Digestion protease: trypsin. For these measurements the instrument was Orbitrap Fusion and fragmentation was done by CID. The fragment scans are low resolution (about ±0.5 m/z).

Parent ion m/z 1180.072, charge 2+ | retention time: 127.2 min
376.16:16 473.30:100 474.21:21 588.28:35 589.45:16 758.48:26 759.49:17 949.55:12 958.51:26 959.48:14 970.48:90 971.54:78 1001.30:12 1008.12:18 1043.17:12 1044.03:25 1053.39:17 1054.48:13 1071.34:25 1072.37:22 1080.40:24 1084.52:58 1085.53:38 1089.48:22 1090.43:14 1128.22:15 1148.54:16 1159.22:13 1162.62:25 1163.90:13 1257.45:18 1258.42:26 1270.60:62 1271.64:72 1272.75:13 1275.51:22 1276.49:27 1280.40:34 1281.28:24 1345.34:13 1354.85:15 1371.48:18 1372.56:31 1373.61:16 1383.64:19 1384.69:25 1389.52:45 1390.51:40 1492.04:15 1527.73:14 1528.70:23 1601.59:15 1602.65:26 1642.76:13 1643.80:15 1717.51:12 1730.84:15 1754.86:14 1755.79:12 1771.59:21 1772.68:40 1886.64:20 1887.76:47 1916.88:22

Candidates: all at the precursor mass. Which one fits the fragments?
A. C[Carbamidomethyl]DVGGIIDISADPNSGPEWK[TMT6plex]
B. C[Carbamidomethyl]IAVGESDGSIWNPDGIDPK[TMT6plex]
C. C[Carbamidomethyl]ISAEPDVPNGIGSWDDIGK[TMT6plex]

The answer is B.

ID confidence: high
Annotated peaks: 376.16 [y1] | 473.30 [y2] | 474.21 [y2+i] | 588.28 [y3] | 589.45 [y3+i] | 758.48 [y5] | 949.55 [y16-H2O^2] | 958.51 [y16^2] | 970.48 [y7] | 1008.12 [y17^2] | 1071.34 [b11-H2O] | 1084.52 [y8] | 1085.53 [y8+i] | 1089.48 [b11] | 1090.43 [b11+i] | 1257.45 [b12-H2O] | 1270.60 [y9] | 1275.51 [b12] | 1371.48 [b13-H2O] | 1372.56 [b13-NH3] | 1373.61 [b13-NH3+i] | 1383.64 [y10] | 1389.52 [b13] | 1390.51 [b13+i] | 1527.73 [y12] | 1601.59 [b15] | 1642.76 [y13] | 1643.80 [y13+i] | 1886.64 [b18]